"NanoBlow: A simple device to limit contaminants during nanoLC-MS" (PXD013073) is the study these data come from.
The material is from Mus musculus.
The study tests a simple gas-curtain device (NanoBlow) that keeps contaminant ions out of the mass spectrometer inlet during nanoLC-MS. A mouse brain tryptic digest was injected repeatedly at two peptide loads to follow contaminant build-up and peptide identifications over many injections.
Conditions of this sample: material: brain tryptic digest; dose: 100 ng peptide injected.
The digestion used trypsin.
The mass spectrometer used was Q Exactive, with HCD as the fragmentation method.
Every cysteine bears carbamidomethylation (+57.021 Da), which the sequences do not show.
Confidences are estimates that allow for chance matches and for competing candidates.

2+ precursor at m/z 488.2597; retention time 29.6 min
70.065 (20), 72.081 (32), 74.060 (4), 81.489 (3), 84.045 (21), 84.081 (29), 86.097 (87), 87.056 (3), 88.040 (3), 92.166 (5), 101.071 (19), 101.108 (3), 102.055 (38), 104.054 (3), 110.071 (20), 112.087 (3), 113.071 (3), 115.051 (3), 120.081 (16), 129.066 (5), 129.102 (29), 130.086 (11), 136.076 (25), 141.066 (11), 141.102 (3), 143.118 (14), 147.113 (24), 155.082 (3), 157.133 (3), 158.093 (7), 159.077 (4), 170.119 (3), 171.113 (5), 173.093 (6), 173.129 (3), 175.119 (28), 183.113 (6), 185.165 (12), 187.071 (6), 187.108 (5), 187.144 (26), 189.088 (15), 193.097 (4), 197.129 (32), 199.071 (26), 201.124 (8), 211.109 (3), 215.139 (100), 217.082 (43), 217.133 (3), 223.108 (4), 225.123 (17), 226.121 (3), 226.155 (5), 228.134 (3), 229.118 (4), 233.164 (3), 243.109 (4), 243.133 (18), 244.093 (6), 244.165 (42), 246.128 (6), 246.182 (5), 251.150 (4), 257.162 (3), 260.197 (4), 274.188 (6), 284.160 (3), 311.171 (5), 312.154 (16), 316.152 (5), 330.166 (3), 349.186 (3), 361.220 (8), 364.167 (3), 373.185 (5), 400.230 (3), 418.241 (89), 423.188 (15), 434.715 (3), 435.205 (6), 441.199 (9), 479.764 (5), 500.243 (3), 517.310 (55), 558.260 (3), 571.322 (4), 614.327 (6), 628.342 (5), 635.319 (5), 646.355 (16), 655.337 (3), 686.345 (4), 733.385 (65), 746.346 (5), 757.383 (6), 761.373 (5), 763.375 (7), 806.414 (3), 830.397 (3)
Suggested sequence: ELSEVGSVR
Est. probability: 0.99
Mods: none
Molecular formula: C40H70N12O16
Calculated mass: 974.5033 Da
Precursor error: +1.6 ppm
From protein: Plectin (Plec, Q9QXS1)
Protein positions: 3484-3492
Neutral mass: 974.505 Da
Order not fixed by the main ion series: E1-L2
Interpreted peaks:
175.119  y1
274.188  y2
361.220  y3
418.241  y4
517.310  y5
646.355  y6
733.385  y7
243.133  b2
330.166  b3
158.093  y1-NH3
257.162  y2-NH3
400.230  y4-H2O
628.342  y6-H2O
225.123  b2-H2O
312.154  b3-H2O
441.199  b4-H2O
102.055  a1
215.139  a2
173.129  internal-LS-CO
183.113  internal-LS-H2O
187.108  internal-SV
189.088  internal-SE-CO
199.071  internal-SE-H2O
201.124  internal-LS
211.109  internal-EV-H2O
217.082  internal-SE
229.118  internal-EV
316.152  internal-SEV
72.081  imm(V)
84.045  imm(E-H2O)
86.097  imm(L/I)
112.087  imm(R-NH3)